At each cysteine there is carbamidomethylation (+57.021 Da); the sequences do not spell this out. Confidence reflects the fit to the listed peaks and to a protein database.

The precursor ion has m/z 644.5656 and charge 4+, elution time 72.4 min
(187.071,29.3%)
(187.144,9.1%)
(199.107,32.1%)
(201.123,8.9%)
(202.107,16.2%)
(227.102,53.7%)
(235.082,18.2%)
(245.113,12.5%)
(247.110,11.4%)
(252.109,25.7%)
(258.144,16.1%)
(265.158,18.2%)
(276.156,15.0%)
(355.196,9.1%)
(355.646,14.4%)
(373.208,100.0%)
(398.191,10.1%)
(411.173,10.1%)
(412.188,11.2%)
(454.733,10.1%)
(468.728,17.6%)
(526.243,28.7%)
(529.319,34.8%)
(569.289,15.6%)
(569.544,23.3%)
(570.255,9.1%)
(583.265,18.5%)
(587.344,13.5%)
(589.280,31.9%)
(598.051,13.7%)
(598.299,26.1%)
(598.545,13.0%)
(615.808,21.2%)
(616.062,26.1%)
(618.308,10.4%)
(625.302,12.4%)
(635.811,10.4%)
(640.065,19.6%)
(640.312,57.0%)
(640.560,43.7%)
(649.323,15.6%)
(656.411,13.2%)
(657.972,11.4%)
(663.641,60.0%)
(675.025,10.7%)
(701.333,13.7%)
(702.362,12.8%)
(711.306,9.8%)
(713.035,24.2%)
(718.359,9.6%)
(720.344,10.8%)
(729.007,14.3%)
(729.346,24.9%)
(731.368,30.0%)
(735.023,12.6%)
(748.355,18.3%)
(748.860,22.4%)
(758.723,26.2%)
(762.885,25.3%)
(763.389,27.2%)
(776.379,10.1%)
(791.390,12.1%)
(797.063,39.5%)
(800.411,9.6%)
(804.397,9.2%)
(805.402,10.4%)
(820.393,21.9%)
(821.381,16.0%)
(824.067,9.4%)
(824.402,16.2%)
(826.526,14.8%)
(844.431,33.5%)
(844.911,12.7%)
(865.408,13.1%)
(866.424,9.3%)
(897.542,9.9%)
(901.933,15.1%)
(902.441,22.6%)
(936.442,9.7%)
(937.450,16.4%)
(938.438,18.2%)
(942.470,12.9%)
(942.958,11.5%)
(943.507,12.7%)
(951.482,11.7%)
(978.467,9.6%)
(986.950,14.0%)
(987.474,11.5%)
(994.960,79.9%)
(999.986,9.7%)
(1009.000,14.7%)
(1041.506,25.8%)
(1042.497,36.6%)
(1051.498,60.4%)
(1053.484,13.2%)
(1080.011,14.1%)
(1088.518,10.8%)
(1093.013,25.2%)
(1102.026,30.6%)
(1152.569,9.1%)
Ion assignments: 187.071 b2, 199.107 int TP, 227.102 int PE, 258.144 y2-H2O, 276.156 y2, 355.196 y3-H2O, 355.646 b6^2, 373.208 y3, 412.188 b7^2, 468.728 b8^2, 526.243 b9^2, 569.289 y18^4, 569.544 y18^4 iso1, 583.265 b10^2, 587.344 y5, 598.051 y19^4, 598.299 y19^4 iso1, 598.545 y19^4 iso2, 615.808 y20^4, 616.062 y20^4 iso1, 625.302 b15^3, 640.065 parent-H2O^4, 640.312 parent-NH3^4, 640.560 parent-NH3^4 iso1, 649.323 y10^2, 663.641 b16^3, 701.333 b17^3, 702.362 y6, 713.035 y17^3, 735.023 b18^3, 758.723 y18^3, 762.885 y12^2, 763.389 y12^2 iso1, 797.063 y19^3, 820.393 y13^2, 936.442 b8, 937.450 b15^2, 978.467 y8, 994.960 b16^2, 1042.497 b17-H2O^2, 1051.498 b9, 1093.013 b18-H2O^2, 1102.026 b18^2
Candidates, best first:
- DADHDRLLDNIYRFEDLTPEK | 0.99
Elemental formula: C112H171N31O39
Theoretical neutral mass: 2574.2350 Da
Error: -0.7 ppm
Backbone bonds with an ion: 16 of 20
Taxon: Ectocarpus siliculosus
Precursor neutral mass: 2574.233 Da
Order not shown by the fragments: D5-R6, Y12-R13, F14-E15, E20-K21

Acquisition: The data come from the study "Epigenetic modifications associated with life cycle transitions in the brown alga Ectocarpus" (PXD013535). Species: Ectocarpus siliculosus. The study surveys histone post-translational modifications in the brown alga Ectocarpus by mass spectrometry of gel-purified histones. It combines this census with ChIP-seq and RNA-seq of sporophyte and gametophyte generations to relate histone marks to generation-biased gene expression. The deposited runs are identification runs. Sample conditions: strain: Ec32; material: histones from isolated nuclei; extract: acid-extracted histones, SDS-PAGE gel band, protease digest. Digestion protease: trypsin. The instrument in this experiment was Q Exactive HF-X; ions were fragmented by HCD.